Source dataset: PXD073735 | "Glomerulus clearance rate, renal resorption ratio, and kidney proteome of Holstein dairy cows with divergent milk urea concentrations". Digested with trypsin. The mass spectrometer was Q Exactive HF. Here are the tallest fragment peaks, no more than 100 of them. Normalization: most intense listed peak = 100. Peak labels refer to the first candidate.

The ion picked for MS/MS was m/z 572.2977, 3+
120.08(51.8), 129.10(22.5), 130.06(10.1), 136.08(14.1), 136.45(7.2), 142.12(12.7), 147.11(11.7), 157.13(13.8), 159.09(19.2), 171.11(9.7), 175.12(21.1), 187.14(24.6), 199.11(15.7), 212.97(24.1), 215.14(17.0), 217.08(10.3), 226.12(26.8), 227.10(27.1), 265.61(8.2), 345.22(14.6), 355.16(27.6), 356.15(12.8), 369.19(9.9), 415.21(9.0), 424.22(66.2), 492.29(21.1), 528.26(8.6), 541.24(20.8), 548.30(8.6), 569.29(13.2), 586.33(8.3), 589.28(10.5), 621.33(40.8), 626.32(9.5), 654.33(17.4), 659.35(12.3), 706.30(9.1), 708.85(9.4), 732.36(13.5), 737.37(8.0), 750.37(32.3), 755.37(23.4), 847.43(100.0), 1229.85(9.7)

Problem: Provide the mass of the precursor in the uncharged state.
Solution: First m/z − 1.00728, then × 3: 1713.871 Da.

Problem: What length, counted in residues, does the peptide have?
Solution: 14 residues long.

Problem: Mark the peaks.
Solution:
175.12	y1
345.22	y3
492.29	y4
621.33	y5
750.37	y6
847.43	y7
424.22	y7^2
215.14	b2
569.29	b5
755.37	b6
732.36	y6-H2O
415.21	y7-H2O^2
737.37	b6-H2O
187.14	a2
171.11	internal VA
199.11	internal TP
226.12	internal PQ
227.10	internal PE
355.16	internal PQE
356.15	internal PEE
541.24	internal PQEW
120.08	imm F
159.09	imm W

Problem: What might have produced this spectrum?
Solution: LTPQEWLPEEFVAR [very high, 99%]